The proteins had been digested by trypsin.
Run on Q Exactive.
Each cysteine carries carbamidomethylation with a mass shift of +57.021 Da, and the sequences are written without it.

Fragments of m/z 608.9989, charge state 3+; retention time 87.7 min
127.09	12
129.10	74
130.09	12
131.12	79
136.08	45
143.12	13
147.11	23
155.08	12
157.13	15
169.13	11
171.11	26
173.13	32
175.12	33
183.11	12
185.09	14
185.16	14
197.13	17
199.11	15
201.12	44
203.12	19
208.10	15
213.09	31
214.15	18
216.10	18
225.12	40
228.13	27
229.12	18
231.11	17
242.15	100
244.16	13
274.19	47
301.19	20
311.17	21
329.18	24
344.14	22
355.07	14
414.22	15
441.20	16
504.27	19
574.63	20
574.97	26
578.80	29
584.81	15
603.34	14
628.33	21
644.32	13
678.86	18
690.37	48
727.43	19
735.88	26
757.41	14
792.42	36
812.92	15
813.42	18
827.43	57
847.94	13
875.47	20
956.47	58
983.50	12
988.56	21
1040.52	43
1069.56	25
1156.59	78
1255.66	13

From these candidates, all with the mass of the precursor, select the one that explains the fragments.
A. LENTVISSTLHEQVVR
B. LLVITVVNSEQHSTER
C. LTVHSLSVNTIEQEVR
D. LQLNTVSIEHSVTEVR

The answer is D.

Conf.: confident
Marked peaks:
y1	175.12
y2	274.19
y4	504.27
y5	603.34
y6	690.37
y7	827.43
y7++	414.22
y8	956.47
y9	1069.56
y10	1156.59
y10++	578.80
y11	1255.66
y11++	628.33
y12++	678.86
y13++	735.88
y14++	792.42
b2	242.15
y15-NH3++	847.94
b2-NH3	225.12
a2	214.15
internal TV-CO	173.13
internal TV-H2O	183.11
internal TV	201.12
internal NT	216.10
internal LN	228.13
internal EV	229.12
internal LNT-H2O	311.17
internal LNT	329.18